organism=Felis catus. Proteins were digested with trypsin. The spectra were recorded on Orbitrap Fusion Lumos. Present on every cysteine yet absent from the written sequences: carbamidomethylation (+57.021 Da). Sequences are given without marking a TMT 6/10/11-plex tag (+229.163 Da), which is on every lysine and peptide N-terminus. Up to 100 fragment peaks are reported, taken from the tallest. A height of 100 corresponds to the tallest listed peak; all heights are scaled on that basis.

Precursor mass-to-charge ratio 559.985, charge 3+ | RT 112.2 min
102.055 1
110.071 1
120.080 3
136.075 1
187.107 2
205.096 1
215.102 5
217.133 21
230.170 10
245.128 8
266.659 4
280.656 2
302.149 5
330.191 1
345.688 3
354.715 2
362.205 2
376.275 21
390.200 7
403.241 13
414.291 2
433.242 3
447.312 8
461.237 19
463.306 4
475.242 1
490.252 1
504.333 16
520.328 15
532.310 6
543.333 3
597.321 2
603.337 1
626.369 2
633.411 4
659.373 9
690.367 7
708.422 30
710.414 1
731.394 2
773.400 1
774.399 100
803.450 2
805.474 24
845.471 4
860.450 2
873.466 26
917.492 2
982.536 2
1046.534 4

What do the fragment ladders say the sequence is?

A precursor at m/z 559.985 with charge 3+ means a neutral mass of 1676.933 Da.

The y-ion series, read from the C-terminus, with a start of 19.018 (water plus a proton):
y1 376.275: +357.257 = K(+229.16)
y2 447.312: +71.037 = A
y3 504.333: +57.021 = G
y5 708.422: +204.089 = a gap that may be F + G (this step gives no order)
y6 805.474: +97.052 = P
Subtract the last y ion from the whole peptide (MH+): 872.47 = a gap (residues unknown)

The b-ion series, read from the N-terminus, with a start of 1.007 (one proton):
b1 390.200: +389.193 = C(+57.02) with the terminal +229.16
b2 461.237: +71.037 = A
b4 659.373: +198.136 = maybe V + V
b5 774.399: +115.026 = D
b6 873.466: +99.067 = V

These singly charged ions give only part of the sequence: CA<198.136>DVP<204.089>GAK.

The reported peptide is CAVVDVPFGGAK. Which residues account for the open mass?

The gap of 198.136 is VV, calculated 198.137.
The gap of 204.089 is FG, calculated 204.090.
Whole peptide: calculated 1676.933 Da, measured 1676.933.

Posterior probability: 0.99
Peaks accounted for: 120.080 F immonium; 187.107 internal VD-CO; 205.096 internal FG; 215.102 internal VD; 217.133 internal PF-CO; 230.170 cleaved tag; 245.128 internal PF; 302.149 internal PFG; 354.715 y5 2+; 362.205 a1; 376.275 y1; 390.200 b1; 403.241 y6 2+; 433.242 a2; 447.312 y2; 461.237 b2; 504.333 y3; 532.310 a3; 659.373 b4; 708.422 y5; 774.399 b5; 805.474 y6; 845.471 a6; 873.466 b6
Further peaks fit a co-eluting peptide: AIEM(ox)LGGELGSK/3 at m/z 560.32, with 414.291 b2; 463.306 y2; 520.328 y3; 543.333 b3; 633.411 y4; 690.367 b4; 803.450 b5; 917.492 b7; 1046.534 b8